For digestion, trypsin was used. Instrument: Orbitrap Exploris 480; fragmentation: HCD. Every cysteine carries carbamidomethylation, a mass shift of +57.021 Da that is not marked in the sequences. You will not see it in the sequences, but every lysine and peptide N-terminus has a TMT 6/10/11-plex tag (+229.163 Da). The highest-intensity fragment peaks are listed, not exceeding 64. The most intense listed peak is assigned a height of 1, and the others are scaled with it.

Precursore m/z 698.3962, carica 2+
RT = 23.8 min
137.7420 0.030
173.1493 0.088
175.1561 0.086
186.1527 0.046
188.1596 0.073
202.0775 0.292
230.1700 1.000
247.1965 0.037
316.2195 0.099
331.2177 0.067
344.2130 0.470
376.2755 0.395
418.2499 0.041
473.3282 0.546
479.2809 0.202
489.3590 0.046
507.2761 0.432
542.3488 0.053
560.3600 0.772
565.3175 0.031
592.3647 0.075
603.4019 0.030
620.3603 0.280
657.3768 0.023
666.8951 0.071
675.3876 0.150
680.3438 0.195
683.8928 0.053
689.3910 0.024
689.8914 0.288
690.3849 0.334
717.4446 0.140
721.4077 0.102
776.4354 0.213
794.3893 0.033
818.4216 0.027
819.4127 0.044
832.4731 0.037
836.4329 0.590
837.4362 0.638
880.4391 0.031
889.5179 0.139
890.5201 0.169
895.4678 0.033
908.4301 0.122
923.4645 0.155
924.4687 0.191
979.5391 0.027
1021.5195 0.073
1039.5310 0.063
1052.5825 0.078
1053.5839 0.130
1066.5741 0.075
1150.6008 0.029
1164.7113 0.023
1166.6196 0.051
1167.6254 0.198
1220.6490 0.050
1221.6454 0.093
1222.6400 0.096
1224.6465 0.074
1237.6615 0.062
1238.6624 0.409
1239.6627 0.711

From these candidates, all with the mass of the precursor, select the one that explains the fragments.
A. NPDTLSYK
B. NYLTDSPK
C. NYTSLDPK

NYLTDSPK, option B. b and y ions matched in the spectrum: 3 for A, 13 for B and 7 for C.

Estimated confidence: 99%
Fragment matches: y1 (376.28); y2 (473.33); y3 (560.36); y4 (675.39); y5 (776.44); y6 (889.52); y7 (1052.58); b1 (344.21); b2 (507.28); b3 (620.36); b4 (721.41); b5 (836.43); b6 (923.46); y3-H2O (542.35); y4-H2O (657.38); b5-H2O (818.42); b5-NH3 (819.41); a1 (316.22); a2 (479.28); a3 (592.36); a6 (895.47); precursor-H2O^2 (689.39); whole tag (230.17)